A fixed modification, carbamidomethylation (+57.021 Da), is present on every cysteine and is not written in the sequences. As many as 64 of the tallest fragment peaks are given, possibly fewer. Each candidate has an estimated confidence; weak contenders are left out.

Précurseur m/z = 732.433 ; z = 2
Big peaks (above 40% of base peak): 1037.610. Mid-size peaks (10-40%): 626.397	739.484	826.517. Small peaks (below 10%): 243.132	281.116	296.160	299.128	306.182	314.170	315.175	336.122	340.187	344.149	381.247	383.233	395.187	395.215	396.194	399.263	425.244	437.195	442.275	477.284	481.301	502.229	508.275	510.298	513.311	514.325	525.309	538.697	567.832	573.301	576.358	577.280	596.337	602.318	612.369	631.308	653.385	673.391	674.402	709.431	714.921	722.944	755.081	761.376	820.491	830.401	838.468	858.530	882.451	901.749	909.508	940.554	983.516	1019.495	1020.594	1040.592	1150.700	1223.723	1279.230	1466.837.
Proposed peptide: LEALPNSLLAPLGR [0.99]
PTMs: none; Share of listed intensity explained: 58%; Backbone bonds with an ion: 9 of 13; From protein: Insulin-like growth factor-binding protein complex acid labile subunit (IGFALS, P35858); Species: Homo sapiens
Marked peaks: 243.132 (b2) | 296.160 (b3-H2O) | 314.170 (b3) | 425.244 (y4-NH3) | 442.275 (y4) | 510.298 (y10-H2O 2+) | 513.311 (y5) | 596.337 (internal PNSLLA) | 626.397 (y6) | 739.484 (y7) | 826.517 (y8) | 838.468 (b8) | 940.554 (y9) | 1020.594 (y10-NH3) | 1037.610 (y10) | 1150.700 (y11)

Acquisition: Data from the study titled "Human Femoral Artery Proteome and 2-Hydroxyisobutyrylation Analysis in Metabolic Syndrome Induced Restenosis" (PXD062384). The sample was prepared from Homo sapiens. Proteins were proteolysed with trypsin. Note that the instrument was timsTOF Pro. These are deconvoluted peaks, so an ion of higher charge, the precursor included, can appear at its 1+ m/z.